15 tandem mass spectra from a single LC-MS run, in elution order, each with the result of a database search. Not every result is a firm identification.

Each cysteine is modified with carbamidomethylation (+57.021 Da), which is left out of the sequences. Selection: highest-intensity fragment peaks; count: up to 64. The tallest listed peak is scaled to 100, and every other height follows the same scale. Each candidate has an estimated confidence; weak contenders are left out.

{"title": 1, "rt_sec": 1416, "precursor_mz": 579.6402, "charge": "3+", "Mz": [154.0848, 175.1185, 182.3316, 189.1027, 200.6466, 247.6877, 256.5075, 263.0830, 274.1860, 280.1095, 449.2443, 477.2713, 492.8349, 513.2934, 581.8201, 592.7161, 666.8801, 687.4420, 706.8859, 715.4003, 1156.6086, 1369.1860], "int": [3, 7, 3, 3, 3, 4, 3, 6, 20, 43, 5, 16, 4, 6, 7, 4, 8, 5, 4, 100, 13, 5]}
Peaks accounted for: 175.1185 is y1 +R | 274.1860 is y2 +V | 449.2443 is y8(2+) | 513.2934 is y9(2+) +K | 581.8201 is y10(2+) +H | 666.8801 is y12(2+) +AV | 715.4003 is y13(2+) +P | 477.2713 is y13(3+) | 706.8859 is y13-NH3(2+) | 280.1095 is a2
Interpretation: CFPAVHKPRPSGEVR (prob. 99%)
Precursor error: +2.7 ppm; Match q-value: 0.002; Order not shown by the fragments: C1-F2, A4-V5, P8-E13

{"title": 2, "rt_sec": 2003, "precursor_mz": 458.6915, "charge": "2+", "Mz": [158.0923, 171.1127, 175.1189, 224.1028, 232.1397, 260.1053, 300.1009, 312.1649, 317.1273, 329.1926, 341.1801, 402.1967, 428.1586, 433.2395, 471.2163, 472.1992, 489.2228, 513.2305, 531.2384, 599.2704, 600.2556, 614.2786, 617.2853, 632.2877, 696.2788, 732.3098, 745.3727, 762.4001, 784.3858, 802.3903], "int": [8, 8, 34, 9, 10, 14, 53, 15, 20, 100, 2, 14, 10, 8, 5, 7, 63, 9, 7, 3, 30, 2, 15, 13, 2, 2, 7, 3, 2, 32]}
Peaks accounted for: 175.1189 is y1 +R | 232.1397 is y2 +G | 329.1926 is y3 +P | 489.2228 is y4 +C | 617.2853 is y5 +Q | 300.1009 is b3 +[Gln->pyro-Glu]-QGM | 428.1586 is b4 +Q | 158.0923 is y1-NH3 | 312.1649 is y3-NH3 | 472.1992 is y4-NH3 | 600.2556 is y5-NH3 | 260.1053 is int. MQ | 317.1273 is int. GMQ
Interpretation: [Gln->pyro-Glu]-QGMQCPGR (prob. 99%)
Precursor error: -0.7 ppm; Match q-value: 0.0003; Order not shown by the fragments: Q1-M3

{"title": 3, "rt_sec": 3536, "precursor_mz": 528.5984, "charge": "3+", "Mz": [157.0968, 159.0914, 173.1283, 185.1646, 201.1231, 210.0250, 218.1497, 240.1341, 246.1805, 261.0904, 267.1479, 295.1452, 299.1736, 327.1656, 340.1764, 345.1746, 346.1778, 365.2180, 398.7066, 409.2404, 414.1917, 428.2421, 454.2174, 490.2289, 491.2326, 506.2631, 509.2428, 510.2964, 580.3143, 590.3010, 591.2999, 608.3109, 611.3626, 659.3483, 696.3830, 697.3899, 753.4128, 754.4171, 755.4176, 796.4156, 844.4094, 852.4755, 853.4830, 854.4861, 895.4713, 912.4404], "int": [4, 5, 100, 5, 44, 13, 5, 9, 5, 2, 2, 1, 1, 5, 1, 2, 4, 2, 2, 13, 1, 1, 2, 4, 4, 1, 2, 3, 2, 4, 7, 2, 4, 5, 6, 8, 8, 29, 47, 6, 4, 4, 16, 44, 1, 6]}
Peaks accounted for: 218.1497 is y2 +AK | 365.2180 is y3 +F | 659.3483 is y5 +FF | 796.4156 is y6 +H | 398.7066 is y6(2+) | 895.4713 is y7 +V | 201.1231 is y2-NH3 | 240.1341 is b2-H2O | 454.2174 is b8-H2O(2+)
Interpretation: EKTSDQVHFFFAK (prob. 65%)

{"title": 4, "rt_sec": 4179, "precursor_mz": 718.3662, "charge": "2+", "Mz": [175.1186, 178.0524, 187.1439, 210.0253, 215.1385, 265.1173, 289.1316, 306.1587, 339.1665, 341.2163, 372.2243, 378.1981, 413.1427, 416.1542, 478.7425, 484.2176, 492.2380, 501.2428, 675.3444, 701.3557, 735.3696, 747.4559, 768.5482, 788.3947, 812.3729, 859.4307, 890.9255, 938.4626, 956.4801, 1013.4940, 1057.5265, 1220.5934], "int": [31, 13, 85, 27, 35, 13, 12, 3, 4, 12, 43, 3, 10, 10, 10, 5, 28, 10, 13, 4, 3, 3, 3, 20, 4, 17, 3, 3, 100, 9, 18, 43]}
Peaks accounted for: none
Interpretation: no peptide assigned

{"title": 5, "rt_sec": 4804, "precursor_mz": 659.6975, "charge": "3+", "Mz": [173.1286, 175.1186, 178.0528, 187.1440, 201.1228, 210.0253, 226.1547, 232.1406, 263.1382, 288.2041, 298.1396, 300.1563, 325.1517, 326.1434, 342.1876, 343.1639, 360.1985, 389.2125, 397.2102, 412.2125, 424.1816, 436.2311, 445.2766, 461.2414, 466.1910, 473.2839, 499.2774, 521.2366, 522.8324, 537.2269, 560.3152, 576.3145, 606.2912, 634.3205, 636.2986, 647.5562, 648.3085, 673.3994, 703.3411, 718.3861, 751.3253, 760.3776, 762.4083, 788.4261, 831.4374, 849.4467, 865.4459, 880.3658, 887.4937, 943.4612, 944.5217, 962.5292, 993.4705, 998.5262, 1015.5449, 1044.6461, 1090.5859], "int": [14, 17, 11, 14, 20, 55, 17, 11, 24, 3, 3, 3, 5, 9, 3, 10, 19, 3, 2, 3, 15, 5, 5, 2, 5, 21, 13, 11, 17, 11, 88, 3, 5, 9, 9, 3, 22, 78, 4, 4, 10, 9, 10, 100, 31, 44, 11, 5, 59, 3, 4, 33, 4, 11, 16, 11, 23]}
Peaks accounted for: 175.1186 is y1 +R | 232.1406 is y2 +G | 360.1985 is y3 +Q | 473.2839 is y4 +I | 560.3152 is y5 +S | 673.3994 is y6 +L | 788.4261 is y7 +D | 887.4937 is y8 +V | 1015.5449 is y9 +Q | 226.1547 is b2 +KP | 762.4083 is b7 | 849.4467 is b8 +S | 962.5292 is b9 +L | 1090.5859 is b10 +Q | 342.1876 is y3-H2O | 998.5262 is y9-NH3 | 499.2774 is y9-H2O(2+) | 831.4374 is b8-H2O | 944.5217 is b9-H2O | 173.1286 is int. LS-CO | 201.1228 is int. LS | 424.1816 is int. PPND | 521.2366 is int. PPPND | 634.3205 is int. PPPNDL
Interpretation: KPPPNDLSLQVDLSIQGR (prob. 99%)
Precursor error: +0.8 ppm; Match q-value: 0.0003; Order not shown by the fragments: K1-P2, P3-L7

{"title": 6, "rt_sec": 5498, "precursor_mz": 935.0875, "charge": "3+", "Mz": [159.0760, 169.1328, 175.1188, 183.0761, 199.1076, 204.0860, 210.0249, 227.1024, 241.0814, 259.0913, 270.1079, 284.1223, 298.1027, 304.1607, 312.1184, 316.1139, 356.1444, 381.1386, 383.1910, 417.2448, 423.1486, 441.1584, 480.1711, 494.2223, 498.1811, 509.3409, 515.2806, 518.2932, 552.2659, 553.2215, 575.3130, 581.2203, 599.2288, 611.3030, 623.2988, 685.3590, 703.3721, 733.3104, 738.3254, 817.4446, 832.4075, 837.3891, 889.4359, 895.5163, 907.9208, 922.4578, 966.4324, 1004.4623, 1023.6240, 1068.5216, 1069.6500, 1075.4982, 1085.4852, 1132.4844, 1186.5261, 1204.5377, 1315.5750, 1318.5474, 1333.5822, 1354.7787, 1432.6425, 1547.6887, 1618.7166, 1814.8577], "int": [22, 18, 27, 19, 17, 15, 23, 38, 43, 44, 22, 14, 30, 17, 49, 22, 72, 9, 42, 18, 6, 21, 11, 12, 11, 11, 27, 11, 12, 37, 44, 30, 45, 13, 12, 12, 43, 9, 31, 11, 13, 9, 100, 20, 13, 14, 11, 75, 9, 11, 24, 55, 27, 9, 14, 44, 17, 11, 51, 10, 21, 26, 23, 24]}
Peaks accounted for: none
Interpretation: unidentified

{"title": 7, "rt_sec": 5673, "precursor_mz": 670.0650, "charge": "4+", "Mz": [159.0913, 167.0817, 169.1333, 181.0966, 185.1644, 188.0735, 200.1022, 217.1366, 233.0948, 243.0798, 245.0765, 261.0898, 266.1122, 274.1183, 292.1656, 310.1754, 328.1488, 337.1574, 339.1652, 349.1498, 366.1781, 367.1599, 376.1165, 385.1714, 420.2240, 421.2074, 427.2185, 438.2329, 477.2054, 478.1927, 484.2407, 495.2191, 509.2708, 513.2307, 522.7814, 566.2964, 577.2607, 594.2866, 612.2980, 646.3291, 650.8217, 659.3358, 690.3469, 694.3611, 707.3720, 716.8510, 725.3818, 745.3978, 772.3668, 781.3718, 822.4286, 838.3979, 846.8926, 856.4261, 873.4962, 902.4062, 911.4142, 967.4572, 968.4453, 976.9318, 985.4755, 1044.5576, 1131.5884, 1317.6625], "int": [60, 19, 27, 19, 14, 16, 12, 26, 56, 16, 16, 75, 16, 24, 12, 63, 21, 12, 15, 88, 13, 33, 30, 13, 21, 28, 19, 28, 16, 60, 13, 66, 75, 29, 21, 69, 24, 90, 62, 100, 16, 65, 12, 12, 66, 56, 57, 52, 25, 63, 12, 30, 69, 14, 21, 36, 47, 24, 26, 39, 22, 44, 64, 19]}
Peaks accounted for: 310.1754 is y2 +YK | 438.2329 is y3 +Q | 509.2708 is y4 +A | 646.3291 is y5 +H | 745.3978 is y6 +V | 873.4962 is y7 +K | 1044.5576 is y9 +GN | 522.7814 is y9(2+) | 1131.5884 is y10 +S | 566.2964 is y10(2+) | 1317.6625 is y11 +W | 659.3358 is y11(2+) | 716.8510 is y12(2+) +D | 781.3718 is y13(2+) +E | 846.8926 is y14(2+) +M | 911.4142 is y15(2+) +E | 976.9318 is y16(2+) +M | 513.2307 is b5 | 612.2980 is b6 +V | 725.3818 is b7 +L | 856.4261 is b8 +M | 292.1656 is y2-H2O | 420.2240 is y3-H2O | 421.2074 is y3-NH3 | 650.8217 is y11-NH3(2+) | 772.3668 is y13-H2O(2+) | 902.4062 is y15-H2O(2+) | 266.1122 is b3-NH3 | 366.1781 is b4-H2O | 367.1599 is b4-NH3 | 495.2191 is b5-H2O | 594.2866 is b6-H2O | 707.3720 is b7-H2O | 967.4572 is b9-H2O | 968.4453 is b9-NH3 | 200.1022 is int. AQ | 233.0948 is int. ME-CO | 243.0798 is int. ME-H2O | 245.0765 is int. ED | 261.0898 is int. ME | 274.1183 is int. WS | 328.1488 is int. PTE | 376.1165 is int. MED | 385.1714 is int. GPTE | 427.2185 is int. PTEV | 159.0913 is Imm-W
Interpretation: QGPTEVLMEMEDWSGNKVHAQYK (prob. 99%)
Precursor error: -0.1 ppm; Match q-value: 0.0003; Order not shown by the fragments: Q1-E5, G15-N16, Y22-K23

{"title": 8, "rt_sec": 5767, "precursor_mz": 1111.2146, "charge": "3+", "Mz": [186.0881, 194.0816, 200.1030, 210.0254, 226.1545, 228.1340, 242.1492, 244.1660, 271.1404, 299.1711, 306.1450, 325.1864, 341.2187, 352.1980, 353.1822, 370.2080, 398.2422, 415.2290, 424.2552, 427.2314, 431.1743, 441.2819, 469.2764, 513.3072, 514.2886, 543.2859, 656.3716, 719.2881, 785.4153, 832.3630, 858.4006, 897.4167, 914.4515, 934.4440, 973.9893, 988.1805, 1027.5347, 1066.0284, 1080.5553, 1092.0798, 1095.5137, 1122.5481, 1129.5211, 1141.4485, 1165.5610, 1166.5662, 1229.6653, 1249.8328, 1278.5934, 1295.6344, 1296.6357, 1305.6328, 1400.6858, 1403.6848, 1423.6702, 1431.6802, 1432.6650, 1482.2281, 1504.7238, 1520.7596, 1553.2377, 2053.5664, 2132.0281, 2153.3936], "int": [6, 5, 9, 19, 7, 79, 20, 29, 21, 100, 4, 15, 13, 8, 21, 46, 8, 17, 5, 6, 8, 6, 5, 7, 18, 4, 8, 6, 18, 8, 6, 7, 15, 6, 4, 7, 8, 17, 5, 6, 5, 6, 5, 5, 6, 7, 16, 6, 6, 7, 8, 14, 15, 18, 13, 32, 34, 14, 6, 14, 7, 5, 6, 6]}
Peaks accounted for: 244.1660 is y2 +PK | 415.2290 is y4 +GN | 543.2859 is y5 +Q | 656.3716 is y6 +L | 785.4153 is y7 +E | 914.4515 is y8 +E | 1027.5347 is y9 +I | 1305.6328 is y11 +DY | 1066.0284 is y20(2+) | 1431.6802 is y27(2+) | 228.1340 is b2 +VQ | 299.1711 is b3 +A | 370.2080 is b4 +A | 469.2764 is b5 +V | 226.1545 is y2-H2O | 352.1980 is b4-H2O | 353.1822 is b4-NH3 | 441.2819 is a5 | 186.0881 is int. GQ | 200.1030 is int. QA | 242.1492 is int. LQ | 271.1404 is int. QAA | 325.1864 is int. AVGP
Interpretation: VQAAVGPM[Oxidation]TESLGQGQGQAAKDYIEELQGNPK picked at isotope +1 (prob. 75%); alternatively VQAAVGPM[Oxidation]TESLGEGQGQAAKDYIEELQGNPK (prob. 15%)
The evidence is split between these peptides.

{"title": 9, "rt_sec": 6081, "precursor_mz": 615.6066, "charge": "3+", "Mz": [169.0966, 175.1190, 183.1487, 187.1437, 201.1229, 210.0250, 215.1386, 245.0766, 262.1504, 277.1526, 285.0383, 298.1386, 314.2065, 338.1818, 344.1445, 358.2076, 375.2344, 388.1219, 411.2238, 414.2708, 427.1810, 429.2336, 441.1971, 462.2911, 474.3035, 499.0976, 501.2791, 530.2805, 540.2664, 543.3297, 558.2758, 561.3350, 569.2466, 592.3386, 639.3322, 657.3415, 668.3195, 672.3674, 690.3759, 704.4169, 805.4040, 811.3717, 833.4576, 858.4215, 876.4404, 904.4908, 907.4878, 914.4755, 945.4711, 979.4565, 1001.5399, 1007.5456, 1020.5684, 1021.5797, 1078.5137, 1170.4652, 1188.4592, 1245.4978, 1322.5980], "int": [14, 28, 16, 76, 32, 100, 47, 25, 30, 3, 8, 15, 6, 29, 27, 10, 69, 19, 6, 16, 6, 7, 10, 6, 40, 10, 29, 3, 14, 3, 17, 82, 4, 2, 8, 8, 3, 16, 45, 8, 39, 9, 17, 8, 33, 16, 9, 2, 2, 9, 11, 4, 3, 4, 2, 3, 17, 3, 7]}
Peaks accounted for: none
Interpretation: none found

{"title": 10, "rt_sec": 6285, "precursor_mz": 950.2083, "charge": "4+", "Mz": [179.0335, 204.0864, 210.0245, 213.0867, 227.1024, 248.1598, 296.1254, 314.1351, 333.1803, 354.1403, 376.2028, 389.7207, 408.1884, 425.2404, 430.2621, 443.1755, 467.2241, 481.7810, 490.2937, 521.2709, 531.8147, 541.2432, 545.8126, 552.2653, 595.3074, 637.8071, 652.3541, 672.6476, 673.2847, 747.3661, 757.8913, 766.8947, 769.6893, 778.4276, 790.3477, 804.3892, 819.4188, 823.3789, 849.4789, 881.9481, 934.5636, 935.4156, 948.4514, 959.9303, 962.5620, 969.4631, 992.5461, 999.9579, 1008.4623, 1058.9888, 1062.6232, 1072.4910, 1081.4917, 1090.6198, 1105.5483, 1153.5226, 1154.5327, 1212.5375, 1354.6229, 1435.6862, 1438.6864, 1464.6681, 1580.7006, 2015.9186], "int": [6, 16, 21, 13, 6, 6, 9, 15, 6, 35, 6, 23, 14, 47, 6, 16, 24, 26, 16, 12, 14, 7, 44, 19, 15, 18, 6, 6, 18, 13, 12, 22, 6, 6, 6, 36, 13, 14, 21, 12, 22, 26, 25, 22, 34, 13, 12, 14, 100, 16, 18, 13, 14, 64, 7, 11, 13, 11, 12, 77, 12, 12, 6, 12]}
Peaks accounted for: none
Interpretation: none found

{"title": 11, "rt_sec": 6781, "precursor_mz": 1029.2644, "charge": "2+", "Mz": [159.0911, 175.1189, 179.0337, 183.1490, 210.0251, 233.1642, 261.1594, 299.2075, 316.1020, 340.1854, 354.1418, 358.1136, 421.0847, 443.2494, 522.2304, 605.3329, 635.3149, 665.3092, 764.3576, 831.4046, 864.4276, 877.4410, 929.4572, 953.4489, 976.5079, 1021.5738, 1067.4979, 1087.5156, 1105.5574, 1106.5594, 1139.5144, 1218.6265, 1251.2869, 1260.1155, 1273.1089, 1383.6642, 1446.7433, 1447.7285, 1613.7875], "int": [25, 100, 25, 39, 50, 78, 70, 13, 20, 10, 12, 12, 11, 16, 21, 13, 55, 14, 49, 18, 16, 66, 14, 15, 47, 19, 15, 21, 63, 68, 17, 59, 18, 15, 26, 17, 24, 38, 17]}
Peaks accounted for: none
Interpretation: no peptide assigned

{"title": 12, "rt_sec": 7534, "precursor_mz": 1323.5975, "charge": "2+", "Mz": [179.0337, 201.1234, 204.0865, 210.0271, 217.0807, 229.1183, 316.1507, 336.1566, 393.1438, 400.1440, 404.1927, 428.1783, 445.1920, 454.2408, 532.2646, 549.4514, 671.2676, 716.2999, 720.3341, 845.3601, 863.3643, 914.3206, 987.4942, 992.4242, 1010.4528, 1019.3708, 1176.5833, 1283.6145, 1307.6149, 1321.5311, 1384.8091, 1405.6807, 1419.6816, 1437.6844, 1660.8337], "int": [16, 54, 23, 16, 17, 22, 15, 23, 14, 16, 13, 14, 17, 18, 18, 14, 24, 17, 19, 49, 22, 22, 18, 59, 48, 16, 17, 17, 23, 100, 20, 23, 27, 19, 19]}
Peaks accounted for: none
Interpretation: none found

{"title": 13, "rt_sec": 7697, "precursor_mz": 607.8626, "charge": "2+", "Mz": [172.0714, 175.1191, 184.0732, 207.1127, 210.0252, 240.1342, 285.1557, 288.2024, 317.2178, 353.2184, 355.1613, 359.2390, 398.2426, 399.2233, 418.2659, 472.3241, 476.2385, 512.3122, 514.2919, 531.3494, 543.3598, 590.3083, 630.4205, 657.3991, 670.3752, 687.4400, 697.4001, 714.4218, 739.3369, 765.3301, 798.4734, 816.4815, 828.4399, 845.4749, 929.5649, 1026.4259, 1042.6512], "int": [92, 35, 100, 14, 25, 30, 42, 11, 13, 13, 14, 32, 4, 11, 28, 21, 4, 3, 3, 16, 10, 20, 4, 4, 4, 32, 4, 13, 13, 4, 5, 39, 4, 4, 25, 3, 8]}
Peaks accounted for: 317.2178 is y3 +GLK | 418.2659 is y4 +T | 531.3494 is y5 +L | 399.2233 is b4
Interpretation: VEGLERLTGLK (prob. 85%)
Precursor error: +6.3 ppm; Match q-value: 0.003; Order not shown by the fragments: V1-L4, E5-R6, G9-K11

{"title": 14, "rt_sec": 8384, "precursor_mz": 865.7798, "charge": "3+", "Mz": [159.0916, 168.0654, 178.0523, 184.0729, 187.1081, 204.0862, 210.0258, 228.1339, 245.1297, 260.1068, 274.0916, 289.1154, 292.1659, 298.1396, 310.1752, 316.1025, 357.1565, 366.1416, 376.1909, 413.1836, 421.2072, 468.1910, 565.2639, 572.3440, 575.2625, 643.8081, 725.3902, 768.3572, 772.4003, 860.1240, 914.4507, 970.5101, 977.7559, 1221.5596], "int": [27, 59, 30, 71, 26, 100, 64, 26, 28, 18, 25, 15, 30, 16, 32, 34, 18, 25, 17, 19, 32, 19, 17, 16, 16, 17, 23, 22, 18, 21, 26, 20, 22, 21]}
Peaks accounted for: none
Interpretation: not identified

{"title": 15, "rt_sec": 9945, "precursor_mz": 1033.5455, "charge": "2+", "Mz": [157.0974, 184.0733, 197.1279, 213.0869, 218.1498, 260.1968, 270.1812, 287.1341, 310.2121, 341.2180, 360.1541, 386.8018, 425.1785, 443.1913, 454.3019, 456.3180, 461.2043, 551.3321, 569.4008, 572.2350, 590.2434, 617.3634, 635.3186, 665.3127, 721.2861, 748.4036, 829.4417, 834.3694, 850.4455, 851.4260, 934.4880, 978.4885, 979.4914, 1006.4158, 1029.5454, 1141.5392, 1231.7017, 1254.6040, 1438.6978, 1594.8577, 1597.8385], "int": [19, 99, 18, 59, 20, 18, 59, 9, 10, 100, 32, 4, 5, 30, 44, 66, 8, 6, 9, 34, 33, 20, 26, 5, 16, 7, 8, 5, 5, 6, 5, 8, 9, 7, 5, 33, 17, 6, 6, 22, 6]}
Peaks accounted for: none
Interpretation: none found

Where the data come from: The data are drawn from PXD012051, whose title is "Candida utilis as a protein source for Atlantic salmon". The material is from Salmo salar. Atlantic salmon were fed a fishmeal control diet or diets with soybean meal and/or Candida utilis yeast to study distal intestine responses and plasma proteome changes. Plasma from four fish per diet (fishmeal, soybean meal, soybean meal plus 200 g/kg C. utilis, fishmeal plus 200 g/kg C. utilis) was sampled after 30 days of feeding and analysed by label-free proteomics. Experimental condition: material: blood plasma. Cleavage enzyme: trypsin. Recorded on Q Exactive.